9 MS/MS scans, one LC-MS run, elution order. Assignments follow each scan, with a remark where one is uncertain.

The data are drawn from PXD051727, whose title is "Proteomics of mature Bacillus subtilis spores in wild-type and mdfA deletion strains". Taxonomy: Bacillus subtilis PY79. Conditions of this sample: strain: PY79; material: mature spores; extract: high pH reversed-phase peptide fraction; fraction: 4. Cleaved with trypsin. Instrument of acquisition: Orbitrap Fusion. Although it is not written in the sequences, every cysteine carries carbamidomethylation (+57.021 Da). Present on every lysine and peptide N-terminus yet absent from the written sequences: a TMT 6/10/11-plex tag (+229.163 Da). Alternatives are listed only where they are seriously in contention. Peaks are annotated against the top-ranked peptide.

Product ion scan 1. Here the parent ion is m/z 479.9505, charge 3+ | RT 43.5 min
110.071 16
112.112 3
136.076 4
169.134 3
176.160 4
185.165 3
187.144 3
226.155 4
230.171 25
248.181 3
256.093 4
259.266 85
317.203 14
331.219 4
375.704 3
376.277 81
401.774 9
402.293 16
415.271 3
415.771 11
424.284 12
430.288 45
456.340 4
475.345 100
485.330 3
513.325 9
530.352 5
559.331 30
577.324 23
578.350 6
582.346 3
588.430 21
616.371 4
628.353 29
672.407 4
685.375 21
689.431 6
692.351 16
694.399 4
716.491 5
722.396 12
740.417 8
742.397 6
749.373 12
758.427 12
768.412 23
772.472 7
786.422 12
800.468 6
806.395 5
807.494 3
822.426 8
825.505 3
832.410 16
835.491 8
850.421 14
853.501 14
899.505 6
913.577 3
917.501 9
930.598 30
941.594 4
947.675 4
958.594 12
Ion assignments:
- 376.277: y1
- 475.345: y2
- 588.430: y3
- 317.203: b1
- 430.288: b2
- 577.324: b3
- 692.351: b4
- 749.373: b5
- 850.421: b6
- 513.325: b3-CH4SO
- 628.353: b4-CH4SO
- 685.375: b5-CH4SO
- 786.422: b6-CH4SO
- 832.410: b6-H2O
- 899.505: b7-CH4SO
- 402.293: a2
- 822.426: a6
- 230.171: intact tag
Ranking:
1) SIM[+15.9949]DGTIVK | 99%

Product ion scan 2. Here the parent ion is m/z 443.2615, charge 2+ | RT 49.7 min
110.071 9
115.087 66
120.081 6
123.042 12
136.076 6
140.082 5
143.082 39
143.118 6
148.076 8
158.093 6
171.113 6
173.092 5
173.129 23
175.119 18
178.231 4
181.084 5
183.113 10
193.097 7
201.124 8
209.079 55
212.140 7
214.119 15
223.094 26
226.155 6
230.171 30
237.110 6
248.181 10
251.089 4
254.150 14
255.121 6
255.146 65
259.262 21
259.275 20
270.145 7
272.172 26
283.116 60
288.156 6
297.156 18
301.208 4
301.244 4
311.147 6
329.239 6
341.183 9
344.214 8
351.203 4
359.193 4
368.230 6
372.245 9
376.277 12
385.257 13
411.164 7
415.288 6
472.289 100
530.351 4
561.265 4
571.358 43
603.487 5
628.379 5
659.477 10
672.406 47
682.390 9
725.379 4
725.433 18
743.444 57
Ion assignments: no assignments
Ranking: unknown

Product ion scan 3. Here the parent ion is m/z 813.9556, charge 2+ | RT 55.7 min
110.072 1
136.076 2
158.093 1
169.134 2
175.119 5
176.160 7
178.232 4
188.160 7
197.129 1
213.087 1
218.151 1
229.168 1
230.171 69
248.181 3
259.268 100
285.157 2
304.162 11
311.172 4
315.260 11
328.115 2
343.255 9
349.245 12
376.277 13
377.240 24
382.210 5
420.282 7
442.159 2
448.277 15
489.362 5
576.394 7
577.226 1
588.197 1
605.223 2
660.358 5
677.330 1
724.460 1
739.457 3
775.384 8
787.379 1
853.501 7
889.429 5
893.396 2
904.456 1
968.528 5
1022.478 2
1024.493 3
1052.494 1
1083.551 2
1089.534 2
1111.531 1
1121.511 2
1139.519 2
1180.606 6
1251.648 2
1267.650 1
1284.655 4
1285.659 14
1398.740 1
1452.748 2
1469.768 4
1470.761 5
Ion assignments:
- 175.119: y1
- 304.162: y2
- 1284.655: y12
- 343.255: b1
- 724.460: b5
- 158.093: y1-NH3
- 315.260: a1
- 230.171: intact tag
Ranking:
1) IPVNAVQGSLDER | 90%
Likely co-fragmented peptide: FAPDDNYSIK, 2+, precursor 814.44. Ions: y1 376.277, b2 448.277, y2 489.362, y3 576.394, b4 660.358, y4 739.457, b5 775.384, y5 853.501, b6 889.429, y6 968.528, b7 1052.494, y7 1083.551, b8 1139.519, y8 1180.606, y9 1251.648

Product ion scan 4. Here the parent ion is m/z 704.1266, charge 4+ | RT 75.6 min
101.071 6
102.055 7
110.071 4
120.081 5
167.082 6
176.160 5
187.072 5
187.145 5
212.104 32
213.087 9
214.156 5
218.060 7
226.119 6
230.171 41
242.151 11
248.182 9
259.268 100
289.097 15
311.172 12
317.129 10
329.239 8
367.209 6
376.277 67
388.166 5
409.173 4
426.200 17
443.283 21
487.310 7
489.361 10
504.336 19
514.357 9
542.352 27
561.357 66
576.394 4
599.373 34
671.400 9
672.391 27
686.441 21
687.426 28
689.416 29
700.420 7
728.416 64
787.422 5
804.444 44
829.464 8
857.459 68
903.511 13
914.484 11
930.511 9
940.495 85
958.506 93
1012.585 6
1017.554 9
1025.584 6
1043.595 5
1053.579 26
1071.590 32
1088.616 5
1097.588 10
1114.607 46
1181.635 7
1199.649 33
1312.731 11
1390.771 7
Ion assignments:
- 376.277: y1
- 504.336: y2
- 561.357: y3
- 689.416: y4
- 804.444: y5
- 903.511: y6
- 1017.554: y7
- 1114.607: y8
- 329.239: b1
- 443.283: b2
- 542.352: b3
- 599.373: b4
- 728.416: b5
- 857.459: b6
- 958.506: b7
- 1071.590: b8
- 1199.649: b9
- 1312.731: b10
- 487.310: y2-NH3
- 672.391: y4-NH3
- 787.422: y5-NH3
- 1097.588: y8-NH3
- 940.495: b7-H2O
- 1053.579: b8-H2O
- 1181.635: b9-H2O
- 514.357: a3
- 700.420: a5
- 829.464: a6
- 930.511: a7
- 1043.595: a8
- 187.072: int GE
- 212.104: int PN
- 214.156: int LQ-CO
- 218.060: int CG
- 226.119: int GAP
- 242.151: int LQ
- 289.097: int CGA
- 311.172: int PNV
- 317.129: int VCG
- 388.166: int VCGA
- 426.200: int PNVD
- 101.071: Imm-Q
- 102.055: Imm-E
- 230.171: intact tag
Ranking:
1) VNVGEETLQIVCGAPNVDQGQK | 99%

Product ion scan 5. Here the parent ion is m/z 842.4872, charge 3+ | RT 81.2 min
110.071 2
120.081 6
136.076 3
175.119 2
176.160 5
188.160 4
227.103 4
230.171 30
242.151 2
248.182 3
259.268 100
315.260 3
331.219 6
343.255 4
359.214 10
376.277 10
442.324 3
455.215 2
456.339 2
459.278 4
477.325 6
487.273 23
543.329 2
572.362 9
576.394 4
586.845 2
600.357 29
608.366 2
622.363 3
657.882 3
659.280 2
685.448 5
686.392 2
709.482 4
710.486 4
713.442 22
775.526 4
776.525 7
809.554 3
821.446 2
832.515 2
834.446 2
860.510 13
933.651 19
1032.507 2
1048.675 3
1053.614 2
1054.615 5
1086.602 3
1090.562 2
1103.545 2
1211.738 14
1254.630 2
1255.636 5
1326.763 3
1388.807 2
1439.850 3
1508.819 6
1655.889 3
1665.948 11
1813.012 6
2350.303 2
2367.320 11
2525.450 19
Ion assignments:
- 376.277: y1
- 477.325: y2
- 576.394: y3
- 933.651: y4
- 1048.675: y5
- 1211.738: y6
- 1326.763: y7
- 1439.850: y8
- 1665.948: y10
- 1813.012: y11
- 359.214: b1
- 487.273: b2
- 600.357: b3
- 713.442: b4
- 860.510: b5
- 1086.602: b7
- 331.219: a1
- 459.278: a2
- 572.362: a3
- 685.448: a4
- 832.515: a5
- 2525.450: prec
- 227.103: int PE
- 242.151: int QL
- 455.215: int PEID
- 120.081: Imm-F
- 136.076: Imm-Y
- 230.171: intact tag
Ranking:
1) EQLIFPEIDYDKVTK | 99%

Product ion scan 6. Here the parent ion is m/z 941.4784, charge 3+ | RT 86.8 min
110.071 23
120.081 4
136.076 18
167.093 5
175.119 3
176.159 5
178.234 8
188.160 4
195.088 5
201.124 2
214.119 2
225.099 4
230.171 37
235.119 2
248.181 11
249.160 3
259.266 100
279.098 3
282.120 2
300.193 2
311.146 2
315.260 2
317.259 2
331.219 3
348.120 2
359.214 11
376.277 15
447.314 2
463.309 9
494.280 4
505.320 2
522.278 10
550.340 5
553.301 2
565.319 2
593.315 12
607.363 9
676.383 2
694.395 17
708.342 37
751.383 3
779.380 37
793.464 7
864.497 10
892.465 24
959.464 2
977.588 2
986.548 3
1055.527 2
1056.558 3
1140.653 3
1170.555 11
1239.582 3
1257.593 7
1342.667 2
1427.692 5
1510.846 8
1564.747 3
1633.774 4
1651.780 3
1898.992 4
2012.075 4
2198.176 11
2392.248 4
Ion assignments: no assignments
Ranking: no peptide assigned

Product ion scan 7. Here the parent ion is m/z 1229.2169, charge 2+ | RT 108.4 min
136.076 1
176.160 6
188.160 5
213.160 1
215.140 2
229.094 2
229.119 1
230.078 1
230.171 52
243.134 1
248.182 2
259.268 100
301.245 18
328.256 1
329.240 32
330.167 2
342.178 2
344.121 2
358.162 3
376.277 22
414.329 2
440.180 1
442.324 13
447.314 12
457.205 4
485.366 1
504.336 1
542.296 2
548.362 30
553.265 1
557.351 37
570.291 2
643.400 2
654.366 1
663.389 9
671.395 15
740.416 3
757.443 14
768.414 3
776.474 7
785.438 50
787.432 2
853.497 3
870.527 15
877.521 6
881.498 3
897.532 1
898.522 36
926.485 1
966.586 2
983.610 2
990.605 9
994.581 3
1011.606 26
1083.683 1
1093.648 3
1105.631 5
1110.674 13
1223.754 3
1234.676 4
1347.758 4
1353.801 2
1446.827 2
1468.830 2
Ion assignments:
- 376.277: y1
- 447.314: y2
- 548.362: y3
- 663.389: y4
- 776.474: y5
- 877.521: y6
- 990.605: y7
- 1105.631: y8
- 1234.676: y9
- 1347.758: y10
- 1446.827: y11
- 329.240: b1
- 442.324: b2
- 557.351: b3
- 671.395: b4
- 785.438: b5
- 898.522: b6
- 1011.606: b7
- 1110.674: b8
- 1223.754: b9
- 654.366: b4-NH3
- 768.414: b5-NH3
- 881.498: b6-NH3
- 994.581: b7-NH3
- 1093.648: b8-NH3
- 301.245: a1
- 414.329: a2
- 643.400: a4
- 757.443: a5
- 870.527: a6
- 983.610: a7
- 213.160: int IV
- 215.140: int LT
- 229.094: int NN
- 229.119: int ID
- 230.078: int DN
- 243.134: int LE
- 330.167: int DLT
- 342.178: int NNI
- 344.121: int DNN
- 358.162: int LED
- 457.205: int IDNN
- 230.171: intact tag
Ranking:
1) VIDNNIIVLEDLTLDTAK | 99%

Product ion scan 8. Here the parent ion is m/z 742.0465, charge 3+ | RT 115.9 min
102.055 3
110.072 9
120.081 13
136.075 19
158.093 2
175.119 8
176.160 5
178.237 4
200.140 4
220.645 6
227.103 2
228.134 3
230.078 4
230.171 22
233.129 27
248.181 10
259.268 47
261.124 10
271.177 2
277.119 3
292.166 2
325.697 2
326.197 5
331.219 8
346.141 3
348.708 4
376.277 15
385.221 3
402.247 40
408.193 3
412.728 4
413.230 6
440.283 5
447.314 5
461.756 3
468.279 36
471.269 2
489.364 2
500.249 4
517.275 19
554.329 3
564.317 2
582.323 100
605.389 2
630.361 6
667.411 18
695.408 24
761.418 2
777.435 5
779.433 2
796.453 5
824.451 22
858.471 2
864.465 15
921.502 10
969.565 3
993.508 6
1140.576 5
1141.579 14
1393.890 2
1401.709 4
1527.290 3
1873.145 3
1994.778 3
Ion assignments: no assignments
Ranking: no confident match

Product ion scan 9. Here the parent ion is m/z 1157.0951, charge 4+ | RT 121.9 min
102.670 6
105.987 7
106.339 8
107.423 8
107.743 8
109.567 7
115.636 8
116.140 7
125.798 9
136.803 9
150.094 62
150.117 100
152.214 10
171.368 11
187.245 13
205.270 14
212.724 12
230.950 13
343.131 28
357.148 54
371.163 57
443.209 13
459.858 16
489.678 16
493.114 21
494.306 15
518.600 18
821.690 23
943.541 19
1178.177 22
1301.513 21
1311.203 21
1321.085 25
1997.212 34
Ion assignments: no assignments
Ranking: unknown